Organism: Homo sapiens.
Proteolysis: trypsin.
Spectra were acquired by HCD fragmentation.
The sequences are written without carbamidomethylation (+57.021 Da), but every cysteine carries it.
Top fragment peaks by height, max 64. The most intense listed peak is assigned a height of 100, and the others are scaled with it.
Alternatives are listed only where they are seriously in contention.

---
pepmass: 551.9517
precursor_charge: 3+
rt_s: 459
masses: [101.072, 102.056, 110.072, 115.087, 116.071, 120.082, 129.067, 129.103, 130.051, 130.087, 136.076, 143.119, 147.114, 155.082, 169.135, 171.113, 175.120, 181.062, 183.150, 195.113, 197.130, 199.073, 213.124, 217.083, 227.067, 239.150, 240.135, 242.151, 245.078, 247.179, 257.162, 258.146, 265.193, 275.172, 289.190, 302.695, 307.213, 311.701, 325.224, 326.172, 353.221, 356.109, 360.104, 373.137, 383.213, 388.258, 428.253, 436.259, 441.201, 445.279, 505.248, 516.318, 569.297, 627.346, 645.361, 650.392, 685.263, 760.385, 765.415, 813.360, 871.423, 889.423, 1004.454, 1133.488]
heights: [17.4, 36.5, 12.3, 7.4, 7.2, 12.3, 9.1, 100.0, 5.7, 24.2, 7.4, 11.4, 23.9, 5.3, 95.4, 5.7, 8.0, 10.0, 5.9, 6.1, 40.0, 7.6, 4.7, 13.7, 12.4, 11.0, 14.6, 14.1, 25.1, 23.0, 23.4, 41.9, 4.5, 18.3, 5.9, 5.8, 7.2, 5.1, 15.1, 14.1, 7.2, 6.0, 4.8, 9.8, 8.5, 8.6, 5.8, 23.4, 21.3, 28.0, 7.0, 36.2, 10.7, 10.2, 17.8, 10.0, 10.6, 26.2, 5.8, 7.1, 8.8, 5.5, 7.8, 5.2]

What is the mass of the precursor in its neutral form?
1652.833 Da. Working: subtract the proton mass 1.00728 from the m/z, then multiply by 3.

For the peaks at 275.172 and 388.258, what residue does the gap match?
They sit 113.086 apart, and that matches leucine or isoleucine (L/I) (residue mass 113.084).

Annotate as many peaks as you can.
147.114 y1, 275.172 y2, 388.258 y3, 445.279 y4, 516.318 y5, 645.361 y6, 760.385 y7, 889.423 y8, 1004.454 y9, 197.130 b2, 325.224 b3, 650.392 b6, 765.415 b7, 383.213 b7++, 505.248 b9++, 129.103 y1-H2O, 130.087 y1-NH3, 257.162 y2-H2O, 258.146 y2-NH3, 428.253 y4-NH3, 627.346 y6-H2O, 871.423 y8-H2O, 307.213 b3-H2O, 169.135 a2, 129.067 internal AG, 143.119 internal GL-CO, 171.113 internal GL, 217.083 internal ED-CO, 227.067 internal ED-H2O, 242.151 internal LQ, 245.078 internal ED, 326.172 internal PVE, 360.104 internal DED, 373.137 internal DEAG, 441.201 internal PVED, 101.072 imm Q, 102.056 imm E

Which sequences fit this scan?
PVKPVEDEDEAGLQK
P(correct): 99%
Other possibilities: none found

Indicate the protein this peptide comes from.
Protocadherin-1 (PCDH1, Q08174), residues 921 to 935.

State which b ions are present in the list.
b2, b3, b6, b7 and b9.

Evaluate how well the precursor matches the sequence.
Error in ppm: +4.6 (calculated m/z 551.9492).